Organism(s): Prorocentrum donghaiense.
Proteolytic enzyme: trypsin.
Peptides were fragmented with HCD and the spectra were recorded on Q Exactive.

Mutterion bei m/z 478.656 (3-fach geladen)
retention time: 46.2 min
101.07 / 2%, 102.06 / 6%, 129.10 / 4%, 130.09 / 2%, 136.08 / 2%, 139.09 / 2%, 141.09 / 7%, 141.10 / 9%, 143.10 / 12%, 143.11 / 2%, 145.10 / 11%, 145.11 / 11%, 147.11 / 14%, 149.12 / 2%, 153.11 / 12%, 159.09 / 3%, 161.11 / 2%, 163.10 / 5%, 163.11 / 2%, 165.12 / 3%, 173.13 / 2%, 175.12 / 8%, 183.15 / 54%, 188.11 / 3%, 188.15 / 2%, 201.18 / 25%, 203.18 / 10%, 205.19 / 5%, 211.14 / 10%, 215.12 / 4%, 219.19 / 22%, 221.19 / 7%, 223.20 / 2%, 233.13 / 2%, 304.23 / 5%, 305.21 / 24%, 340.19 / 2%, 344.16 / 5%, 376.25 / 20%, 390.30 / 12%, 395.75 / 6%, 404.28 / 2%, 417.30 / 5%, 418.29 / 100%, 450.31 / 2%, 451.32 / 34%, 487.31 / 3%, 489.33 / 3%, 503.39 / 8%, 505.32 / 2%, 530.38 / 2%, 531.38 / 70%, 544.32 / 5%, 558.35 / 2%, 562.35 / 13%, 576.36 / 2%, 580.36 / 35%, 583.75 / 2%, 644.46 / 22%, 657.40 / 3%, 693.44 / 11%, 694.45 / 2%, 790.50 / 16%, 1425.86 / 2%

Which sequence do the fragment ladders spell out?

The precursor is at m/z 478.656, its charge is 3+, and its neutral mass is 1432.946 Da.

Stepping through the y ions from the C-terminus, beginning from water plus a proton (19.018):
y1 451.32: +432.30 = K(+304.21)
y2 580.36: +129.04 = E
y3 693.44: +113.08 = L/I
y4 790.50: +97.06 = P
Last y ion to whole peptide (MH+): 643.45 = a stretch of undetermined residues

b ions read from the N-terminal end; the starting point is a proton (1.007):
b1 418.29: +417.28 = L/I with the terminal +304.21
b2 531.38: +113.09 = L/I
b3 644.46: +113.08 = L/I

Match = (+304.21)-IIIPIEK(+304.21), mass (calc.) = 1432.948 Da. The steps do not tell L from I, so the letters chosen there are not shown by the ladders.

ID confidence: 0.99
Assignments:
- 102.06: immonium E
- 183.15: internal-IP-CO
- 211.14: internal-IP
- 305.21: tag ion
- 340.19: internal-PIE
- 390.30: a1+
- 395.75: y4++
- 418.29: b1+
- 451.32: y1+
- 503.39: a2+
- 531.38: b2+
- 562.35: y2-H2O+
- 580.36: y2+
- 644.46: b3+
- 693.44: y3+
- 790.50: y4+